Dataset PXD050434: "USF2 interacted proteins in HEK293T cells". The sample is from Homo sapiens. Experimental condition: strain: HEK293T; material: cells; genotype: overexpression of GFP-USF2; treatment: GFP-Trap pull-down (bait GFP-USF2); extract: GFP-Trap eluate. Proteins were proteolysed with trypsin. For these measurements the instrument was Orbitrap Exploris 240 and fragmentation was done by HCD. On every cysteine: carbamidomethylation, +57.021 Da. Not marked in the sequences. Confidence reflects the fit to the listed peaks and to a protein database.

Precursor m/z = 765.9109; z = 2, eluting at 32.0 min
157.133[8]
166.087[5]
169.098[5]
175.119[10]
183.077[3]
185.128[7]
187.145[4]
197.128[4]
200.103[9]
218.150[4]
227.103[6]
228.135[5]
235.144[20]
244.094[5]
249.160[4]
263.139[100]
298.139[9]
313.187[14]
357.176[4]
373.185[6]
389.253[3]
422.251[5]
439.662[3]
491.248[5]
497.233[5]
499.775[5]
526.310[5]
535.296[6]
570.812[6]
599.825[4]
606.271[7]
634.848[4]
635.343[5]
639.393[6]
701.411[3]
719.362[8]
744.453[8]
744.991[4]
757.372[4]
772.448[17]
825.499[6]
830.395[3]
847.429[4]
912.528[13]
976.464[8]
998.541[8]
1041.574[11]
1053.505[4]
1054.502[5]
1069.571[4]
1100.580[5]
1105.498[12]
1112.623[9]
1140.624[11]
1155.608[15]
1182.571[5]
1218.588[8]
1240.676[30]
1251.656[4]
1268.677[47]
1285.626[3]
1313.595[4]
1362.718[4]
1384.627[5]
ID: VYLNESSVLHTLR (confidence 90%)
Modifications: none
Precursor mass error: -8.5 ppm
Bonds covered: 9 of 12
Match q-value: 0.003
Taxon: Homo sapiens
Measured neutral mass: 1529.807 Da
Specificity: one end was not made by the enzyme
Order taken from the database: V1-Y2, S7-V8, T11-L12
Fragment ions: y1 175.119, y3 389.253, y4 526.310, y5 639.393, y7 825.499, y8 912.528, y9 1041.574, y10 1155.608, y11 1268.677, y11²⁺ 634.848, b2 263.139, y11-NH3 1251.656, a2 235.144, internal LN 228.135, internal NE 244.094, internal LNE 357.176